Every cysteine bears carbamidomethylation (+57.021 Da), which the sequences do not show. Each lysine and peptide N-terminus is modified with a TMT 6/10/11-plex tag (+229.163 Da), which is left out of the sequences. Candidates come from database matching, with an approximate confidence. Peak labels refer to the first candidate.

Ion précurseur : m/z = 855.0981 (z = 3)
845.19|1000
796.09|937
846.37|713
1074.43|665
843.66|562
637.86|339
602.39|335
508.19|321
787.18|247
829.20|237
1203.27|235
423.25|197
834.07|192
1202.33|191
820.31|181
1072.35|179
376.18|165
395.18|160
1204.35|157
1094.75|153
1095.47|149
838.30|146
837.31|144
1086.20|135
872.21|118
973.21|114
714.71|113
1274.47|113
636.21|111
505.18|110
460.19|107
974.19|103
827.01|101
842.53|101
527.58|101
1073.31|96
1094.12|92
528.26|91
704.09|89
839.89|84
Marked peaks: 376.18 y1 | 423.25 y5(2+) | 460.19 b2 | 505.18 y2 | 602.39 b9(2+) | 636.21 y9-H2O(2+) | 637.86 b10(2+) | 796.09 b13(2+) | 837.31 y13-H2O(2+) | 845.19 y5 | 872.21 b6 | 973.21 y6 | 1072.35 b8 | 1073.31 b8 M+1 | 1094.75 b18(2+) | 1203.27 b9 | 1204.35 b9 M+1 | 1274.47 b10
What it could be: {"VMPSDLSLMADNSQPENEK": "near certain"}
PTMs: only the fixed ones
Explained intensity: 49%
Bonds covered: 9 of 18
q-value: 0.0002
Protein: Forkhead box protein K2 (Foxk2, Q3UCQ1)
Organism: Mus musculus
Measured neutral mass: 2562.272 Da

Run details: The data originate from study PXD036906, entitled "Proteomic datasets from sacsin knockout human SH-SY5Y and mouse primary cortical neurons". Sample origin: Mus musculus. The proteins were cleaved with trypsin. The fragments were produced by CID. Low-resolution MS/MS; allow 0.5 m/z on fragment masses.